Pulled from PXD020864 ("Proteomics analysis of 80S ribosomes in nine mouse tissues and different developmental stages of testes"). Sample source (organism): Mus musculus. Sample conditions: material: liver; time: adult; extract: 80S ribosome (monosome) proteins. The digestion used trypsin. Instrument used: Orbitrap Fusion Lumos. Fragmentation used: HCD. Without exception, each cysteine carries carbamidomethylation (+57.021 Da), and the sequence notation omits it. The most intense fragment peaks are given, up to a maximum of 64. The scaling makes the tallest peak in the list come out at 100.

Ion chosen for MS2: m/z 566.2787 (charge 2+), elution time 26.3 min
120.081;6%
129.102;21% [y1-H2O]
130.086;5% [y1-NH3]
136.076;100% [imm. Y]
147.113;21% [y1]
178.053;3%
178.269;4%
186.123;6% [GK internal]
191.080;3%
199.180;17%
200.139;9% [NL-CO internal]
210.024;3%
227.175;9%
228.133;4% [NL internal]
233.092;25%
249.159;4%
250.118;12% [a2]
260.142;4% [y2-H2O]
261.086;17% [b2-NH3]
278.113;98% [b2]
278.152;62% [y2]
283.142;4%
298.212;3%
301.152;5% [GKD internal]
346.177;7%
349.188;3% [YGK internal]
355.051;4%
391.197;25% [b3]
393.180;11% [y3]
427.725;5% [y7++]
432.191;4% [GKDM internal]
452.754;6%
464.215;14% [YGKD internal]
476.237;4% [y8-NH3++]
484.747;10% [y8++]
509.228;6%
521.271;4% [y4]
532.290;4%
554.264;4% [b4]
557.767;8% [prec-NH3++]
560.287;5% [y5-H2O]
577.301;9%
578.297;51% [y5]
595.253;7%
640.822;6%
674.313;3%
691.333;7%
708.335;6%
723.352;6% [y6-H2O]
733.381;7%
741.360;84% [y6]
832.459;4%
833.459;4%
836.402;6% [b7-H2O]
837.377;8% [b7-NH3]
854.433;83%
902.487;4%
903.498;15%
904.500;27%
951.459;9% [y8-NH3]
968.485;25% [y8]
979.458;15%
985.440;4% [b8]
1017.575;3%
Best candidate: YNLYGKDMK
Estimated confidence: confident, 99%
Formula: C51H78N12O15S
Calculated mass: 1130.5430 Da
Mass error: -0.2 ppm
Intensity explained: 68%
Bond coverage: 8 of 8
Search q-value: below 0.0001
Source protein: Glutathione S-transferase A3 (Gsta3, P30115)
Species: Mus musculus
Observed mass: 1130.543 Da
Order taken from the database: none